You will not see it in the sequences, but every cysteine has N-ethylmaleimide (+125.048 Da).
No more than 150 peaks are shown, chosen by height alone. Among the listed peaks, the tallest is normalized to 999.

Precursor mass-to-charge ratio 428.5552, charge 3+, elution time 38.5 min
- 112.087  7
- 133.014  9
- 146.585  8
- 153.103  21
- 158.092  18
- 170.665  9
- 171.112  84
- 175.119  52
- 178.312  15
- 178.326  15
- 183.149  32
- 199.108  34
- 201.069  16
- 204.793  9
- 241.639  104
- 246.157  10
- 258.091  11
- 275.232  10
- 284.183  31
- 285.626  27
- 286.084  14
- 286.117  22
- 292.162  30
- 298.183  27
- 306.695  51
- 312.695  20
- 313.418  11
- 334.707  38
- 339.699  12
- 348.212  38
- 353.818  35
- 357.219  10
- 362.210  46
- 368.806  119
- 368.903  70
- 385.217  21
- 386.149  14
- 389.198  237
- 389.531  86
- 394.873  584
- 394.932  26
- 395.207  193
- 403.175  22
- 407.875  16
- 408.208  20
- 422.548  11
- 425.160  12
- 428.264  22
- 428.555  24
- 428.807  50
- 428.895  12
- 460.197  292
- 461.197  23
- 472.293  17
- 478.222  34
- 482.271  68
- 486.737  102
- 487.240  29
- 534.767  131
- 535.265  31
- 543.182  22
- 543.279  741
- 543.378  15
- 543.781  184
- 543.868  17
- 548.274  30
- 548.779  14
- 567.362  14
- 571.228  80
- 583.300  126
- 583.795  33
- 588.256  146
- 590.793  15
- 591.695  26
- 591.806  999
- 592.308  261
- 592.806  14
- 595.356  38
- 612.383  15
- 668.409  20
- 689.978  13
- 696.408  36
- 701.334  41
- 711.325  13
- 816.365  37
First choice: TPLRDIQGCR - 99%
PTMs: only the fixed ones
Elemental formula: C53H90N18O17S
Calculated mass: 1282.6452 Da
Bond coverage: 9 of 9
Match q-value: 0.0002
Precursor neutral mass: 1282.644 Da
Order taken from the database: none
Interpreted peaks: y9(2+) (591.806), y8(2+) (543.279), y9(3+) (394.873), y3 (460.197), y9(2+) iso1 (592.308), y9(3+) iso1 (395.207), y8(2+) iso1 (543.781), y4 (588.256), y8-NH3(2+) (534.767), y7(2+) (486.737), a2 (171.112), y4-NH3 (571.228), PLRD internal (482.271), y1 (175.119), y5 (701.334), PLRDI internal (595.356), y6 (816.365), b6 (696.408), b2 (199.108), y7-NH3(2+) (478.222), y8-NH3(2+) iso1 (535.265), b5(2+) (292.162), y7(2+) iso1 (487.240), parent(3+) (428.555), y3 iso1 (461.197), y2 (403.175), y4-NH3(2+) (286.117), LRD internal (385.217), a6 (668.409), y1-NH3 (158.092), GC internal (286.084), y9(2+) iso2 (592.806), y2-NH3 (386.149), b6-H2O(2+) (339.699), GC-CO internal (258.091), parent-H2O(3+) (422.548), R-NH3 immonium (112.087)

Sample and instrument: The study covers Yarrowia lipolytica and Rhodotorula toruloides. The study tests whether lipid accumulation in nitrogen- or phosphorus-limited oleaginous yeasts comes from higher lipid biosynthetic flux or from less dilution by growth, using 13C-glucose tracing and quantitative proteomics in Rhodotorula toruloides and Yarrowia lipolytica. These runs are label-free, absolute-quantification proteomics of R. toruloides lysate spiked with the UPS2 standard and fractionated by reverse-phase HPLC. Recorded for this sample: strain: IFO0880; material: cells; method: label-free data-dependent acquisition, Orbitrap Fusion Lumos. Proteolytic enzyme: trypsin. The peptide ions were fragmented by HCD.